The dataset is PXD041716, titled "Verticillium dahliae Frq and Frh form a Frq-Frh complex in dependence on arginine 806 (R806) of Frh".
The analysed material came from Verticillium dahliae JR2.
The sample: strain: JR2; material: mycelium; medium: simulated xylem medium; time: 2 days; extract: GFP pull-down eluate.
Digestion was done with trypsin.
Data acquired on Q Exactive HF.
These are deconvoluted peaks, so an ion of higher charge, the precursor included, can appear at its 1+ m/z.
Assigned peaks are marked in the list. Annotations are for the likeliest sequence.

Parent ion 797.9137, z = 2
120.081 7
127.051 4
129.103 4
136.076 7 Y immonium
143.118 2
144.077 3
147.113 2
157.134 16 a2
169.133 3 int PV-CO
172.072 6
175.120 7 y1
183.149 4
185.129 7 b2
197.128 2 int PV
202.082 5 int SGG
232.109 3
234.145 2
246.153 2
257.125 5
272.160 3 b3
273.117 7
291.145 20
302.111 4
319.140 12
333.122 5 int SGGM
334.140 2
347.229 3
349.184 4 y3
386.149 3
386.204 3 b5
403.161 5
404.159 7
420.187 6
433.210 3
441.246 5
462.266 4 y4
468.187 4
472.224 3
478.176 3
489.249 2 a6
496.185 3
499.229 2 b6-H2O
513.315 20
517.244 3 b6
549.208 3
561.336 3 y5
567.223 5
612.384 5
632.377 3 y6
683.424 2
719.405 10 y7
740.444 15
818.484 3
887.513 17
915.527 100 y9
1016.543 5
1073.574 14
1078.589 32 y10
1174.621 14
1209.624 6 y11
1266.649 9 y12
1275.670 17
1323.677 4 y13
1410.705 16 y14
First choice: AISGGMYPVSAVLSSR
How sure: 99%
Calculated mass: 1593.8185 Da; Error: -3.5 ppm; Cleavages seen: 12 of 15; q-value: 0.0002; Source protein: Ornithine aminotransferase (BJF96_g1823, A0A2J8F4Y4); Taxon: Verticillium dahliae; Neutral mass: 1593.813 Da